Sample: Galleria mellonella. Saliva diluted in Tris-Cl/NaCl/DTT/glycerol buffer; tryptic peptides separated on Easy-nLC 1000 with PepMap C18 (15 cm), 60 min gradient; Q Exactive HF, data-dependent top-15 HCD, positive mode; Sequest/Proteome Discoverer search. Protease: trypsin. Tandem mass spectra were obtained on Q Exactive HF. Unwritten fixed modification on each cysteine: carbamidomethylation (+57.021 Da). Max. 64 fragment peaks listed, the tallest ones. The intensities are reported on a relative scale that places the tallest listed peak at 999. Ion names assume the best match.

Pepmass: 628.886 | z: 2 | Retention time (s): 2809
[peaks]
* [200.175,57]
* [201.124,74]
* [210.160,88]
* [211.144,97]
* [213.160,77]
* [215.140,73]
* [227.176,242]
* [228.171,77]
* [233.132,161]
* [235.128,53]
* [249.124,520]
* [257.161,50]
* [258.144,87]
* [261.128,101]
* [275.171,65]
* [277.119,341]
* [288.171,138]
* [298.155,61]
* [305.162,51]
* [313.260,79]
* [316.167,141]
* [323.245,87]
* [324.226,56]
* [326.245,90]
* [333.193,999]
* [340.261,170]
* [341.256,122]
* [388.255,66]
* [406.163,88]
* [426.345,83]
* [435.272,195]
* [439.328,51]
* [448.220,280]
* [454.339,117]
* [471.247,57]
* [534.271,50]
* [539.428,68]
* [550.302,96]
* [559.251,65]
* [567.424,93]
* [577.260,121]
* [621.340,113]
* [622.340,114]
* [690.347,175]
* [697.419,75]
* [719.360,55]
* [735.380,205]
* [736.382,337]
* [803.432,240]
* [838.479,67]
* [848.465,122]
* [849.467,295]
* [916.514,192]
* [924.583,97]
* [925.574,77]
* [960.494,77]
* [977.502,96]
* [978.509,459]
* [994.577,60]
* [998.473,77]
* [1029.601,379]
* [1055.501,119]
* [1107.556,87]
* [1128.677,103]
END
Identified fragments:
y2 +WK 333.193
y3 +N[+0.9840] 448.220
y4 +E 577.260
y5 +L 690.347
y6 +L 803.432
y7 +L 916.514
y8 +L 1029.601
y9 +V 1128.677
b2 +KV 228.171
b3 +L 341.256
b4 +L 454.339
b5 +L 567.424
b8 +LEN[+0.9840] 924.583
y2-17 316.167
y4-18 559.251
b2-18 210.160
b2-17 211.144
b3-18 323.245
b3-17 324.226
a2 200.175
a3 313.260
a4 426.345
a5 539.428
internal-VLL 326.245
internal-LLL 340.261
internal-VLLL 439.328
internal-LLEN[+0.9840] 471.247
Assignment: KVLLLLEN[+0.9840]WK
ID confidence: 0.99
Competing matches: none
Mods: deamidation on N8 | Chemical formula: C61H101N13O15 | Matched intensity: 45% | Bond coverage: 8 of 9 | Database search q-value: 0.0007 | Neutral mass: 1255.757 Da